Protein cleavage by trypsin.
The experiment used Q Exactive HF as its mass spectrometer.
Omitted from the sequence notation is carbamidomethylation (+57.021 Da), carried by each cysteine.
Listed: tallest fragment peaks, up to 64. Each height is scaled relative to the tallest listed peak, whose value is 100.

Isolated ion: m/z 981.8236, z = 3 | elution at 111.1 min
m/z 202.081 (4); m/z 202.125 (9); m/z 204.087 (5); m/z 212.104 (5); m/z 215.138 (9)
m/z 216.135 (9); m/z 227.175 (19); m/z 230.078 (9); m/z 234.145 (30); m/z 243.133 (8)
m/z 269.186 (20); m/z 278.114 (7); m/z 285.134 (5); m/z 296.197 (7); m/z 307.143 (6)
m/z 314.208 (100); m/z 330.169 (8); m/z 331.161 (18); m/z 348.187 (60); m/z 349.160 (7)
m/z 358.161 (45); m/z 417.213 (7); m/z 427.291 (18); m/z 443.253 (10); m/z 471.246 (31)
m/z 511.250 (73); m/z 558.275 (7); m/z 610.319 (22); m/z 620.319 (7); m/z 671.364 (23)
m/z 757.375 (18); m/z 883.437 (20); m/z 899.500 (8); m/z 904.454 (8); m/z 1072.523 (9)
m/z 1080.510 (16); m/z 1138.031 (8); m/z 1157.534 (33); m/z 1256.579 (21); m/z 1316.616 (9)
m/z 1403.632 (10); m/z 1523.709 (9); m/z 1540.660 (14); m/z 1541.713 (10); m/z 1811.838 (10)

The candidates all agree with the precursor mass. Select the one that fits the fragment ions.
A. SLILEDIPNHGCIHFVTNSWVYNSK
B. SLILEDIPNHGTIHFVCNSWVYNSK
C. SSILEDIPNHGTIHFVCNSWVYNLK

Result: B, SLILEDIPNHGTIHFVCNSWVYNSK. Per candidate, the matched b and y ions number 10 for A, 12 for B and 0 for C.

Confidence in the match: 99%
Fragment annotation: 234.145 = y_2 +SK | 348.187 = y_3 +N | 511.250 = y_4 +Y | 610.319 = y_5 +V | 883.437 = y_7 +SW | 1256.579 = y_10 +VCN | 1403.632 = y_11 +F | 1811.838 = y_15 | 1080.510 = y_18++ +PNH | 314.208 = b_3 +SLI | 427.291 = b_4 +L | 671.364 = b_6 +ED | 216.135 = y_2-H2O | 331.161 = y_3-NH3 | 296.197 = b_3-H2O | 202.081 = internal NS | 212.104 = internal PN | 215.138 = internal TI | 227.175 = internal LI | 243.133 = internal LE | 278.114 = internal YN | 285.134 = internal HF | 349.160 = internal PNH | 358.161 = internal LED | 471.246 = internal ILED | 620.319 = internal PNHGTI